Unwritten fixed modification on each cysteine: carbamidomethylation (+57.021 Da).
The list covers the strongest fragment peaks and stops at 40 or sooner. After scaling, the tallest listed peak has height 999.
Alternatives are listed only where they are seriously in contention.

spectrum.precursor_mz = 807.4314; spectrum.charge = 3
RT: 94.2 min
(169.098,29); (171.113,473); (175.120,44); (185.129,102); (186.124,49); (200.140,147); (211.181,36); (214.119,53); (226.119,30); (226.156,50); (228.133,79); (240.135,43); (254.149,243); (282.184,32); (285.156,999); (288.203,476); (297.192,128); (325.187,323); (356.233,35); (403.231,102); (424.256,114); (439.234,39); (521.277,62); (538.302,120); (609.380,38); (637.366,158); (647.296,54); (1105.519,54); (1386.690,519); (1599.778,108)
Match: GINLPGVAVNVPALSQKDEDDLR
How sure: 90%
Could also be: none
PTMs: none
Precursor mass error: +0.7 ppm
Explained intensity: 85%
Observed mass: 2419.272 Da
Residues the ladder does not order: G1-I2, L4-V11, P12-L14, S15-D18, E19-D20
Peak assignments:
175.120	y1 +R
288.203	y2 +L
403.231	y3 +D
647.296	y5 +ED
1105.519	y9
1386.690	y12 +PAL
171.113	b2 +GI
285.156	b3 +N
169.098	int PA
185.129	int AL
186.124	int VN-CO
200.140	int IN-CO
214.119	int VN
228.133	int IN
254.149	int PGV
282.184	int PAL
325.187	int NLP
424.256	int PGVAV
538.302	int PGVAVN

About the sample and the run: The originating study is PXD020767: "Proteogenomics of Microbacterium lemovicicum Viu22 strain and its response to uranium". This sample is of Microbacterium sp. LEw-1055 origin. Recorded for this sample: strain: Viu22. The protein sample was treated with trypsin for digestion. Data acquired on Q Exactive HF.